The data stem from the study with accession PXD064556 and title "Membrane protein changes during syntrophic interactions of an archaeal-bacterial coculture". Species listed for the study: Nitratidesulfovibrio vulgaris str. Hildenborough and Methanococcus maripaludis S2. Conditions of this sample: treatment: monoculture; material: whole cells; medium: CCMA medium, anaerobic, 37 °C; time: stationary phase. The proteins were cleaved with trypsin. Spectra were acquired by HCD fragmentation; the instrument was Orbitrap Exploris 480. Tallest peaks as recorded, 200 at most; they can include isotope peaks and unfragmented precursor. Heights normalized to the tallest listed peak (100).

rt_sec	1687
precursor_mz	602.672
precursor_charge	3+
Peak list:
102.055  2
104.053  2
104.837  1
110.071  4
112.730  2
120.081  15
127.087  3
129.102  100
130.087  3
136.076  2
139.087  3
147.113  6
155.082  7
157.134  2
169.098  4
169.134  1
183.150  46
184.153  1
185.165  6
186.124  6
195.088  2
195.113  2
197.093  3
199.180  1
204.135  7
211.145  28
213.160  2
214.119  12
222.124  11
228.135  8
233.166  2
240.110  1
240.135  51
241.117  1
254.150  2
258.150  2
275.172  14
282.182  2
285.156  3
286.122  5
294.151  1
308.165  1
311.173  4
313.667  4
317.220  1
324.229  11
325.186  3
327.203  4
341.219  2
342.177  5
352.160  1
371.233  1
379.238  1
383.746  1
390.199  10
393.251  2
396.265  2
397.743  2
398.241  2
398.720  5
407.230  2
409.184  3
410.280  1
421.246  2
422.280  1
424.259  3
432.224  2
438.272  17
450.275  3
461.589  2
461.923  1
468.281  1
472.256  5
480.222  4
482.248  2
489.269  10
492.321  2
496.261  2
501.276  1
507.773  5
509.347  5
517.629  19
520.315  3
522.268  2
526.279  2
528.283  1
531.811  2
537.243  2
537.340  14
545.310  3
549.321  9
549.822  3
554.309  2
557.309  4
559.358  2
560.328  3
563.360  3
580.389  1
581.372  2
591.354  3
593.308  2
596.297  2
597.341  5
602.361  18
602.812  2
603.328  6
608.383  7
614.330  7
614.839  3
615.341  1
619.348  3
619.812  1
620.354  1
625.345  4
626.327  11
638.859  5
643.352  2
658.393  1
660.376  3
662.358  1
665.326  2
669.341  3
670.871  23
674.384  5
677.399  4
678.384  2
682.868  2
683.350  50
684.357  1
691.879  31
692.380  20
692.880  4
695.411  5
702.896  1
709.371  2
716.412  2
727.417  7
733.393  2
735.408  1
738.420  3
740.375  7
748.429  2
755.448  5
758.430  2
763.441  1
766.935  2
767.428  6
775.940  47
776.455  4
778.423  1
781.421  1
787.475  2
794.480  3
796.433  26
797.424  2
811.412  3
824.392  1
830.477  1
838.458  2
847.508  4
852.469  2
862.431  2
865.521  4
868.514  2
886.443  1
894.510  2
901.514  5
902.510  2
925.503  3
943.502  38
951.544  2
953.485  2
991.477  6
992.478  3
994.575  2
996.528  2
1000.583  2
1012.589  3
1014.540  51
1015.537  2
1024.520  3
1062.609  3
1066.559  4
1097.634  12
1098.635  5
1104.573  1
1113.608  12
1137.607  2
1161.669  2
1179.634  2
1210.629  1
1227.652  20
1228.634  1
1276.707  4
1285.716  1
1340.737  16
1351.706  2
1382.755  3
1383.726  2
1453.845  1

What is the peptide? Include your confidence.
VNPIPGMPVNIDNKIGK (99%)

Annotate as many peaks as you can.
imm(M) (104.053), y1-H2O+ (129.102), y1-NH3+ (130.087), y1+ (147.113), a2+ (186.124), b2-NH3+ (197.093), y2+ (204.135), b2+ (214.119), b3+ (311.173), y3+ (317.220), a4+ (396.265), b4-NH3+ (407.230), b4+ (424.259), y10++ (549.321), y10++ M+1 (549.822), y5+ (559.358), y11++ (614.839), y11++ M+1 (615.341), y12++ (643.352), y6+ (674.384), y13-H2O++ (682.868), y13++ (691.879), y13++ M+1 (692.380), y13++ M+2 (692.880), b7+ (709.371), y7+ (787.475), y8+ (901.514), y8+ M+1 (902.510), y9+ (1000.583), y10+ (1097.634), y10+ M+1 (1098.635), y13+ (1382.755)

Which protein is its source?
peptidylprolyl isomerase (slyD, Q6LZQ2, Methanococcus maripaludis), residues 100 to 116.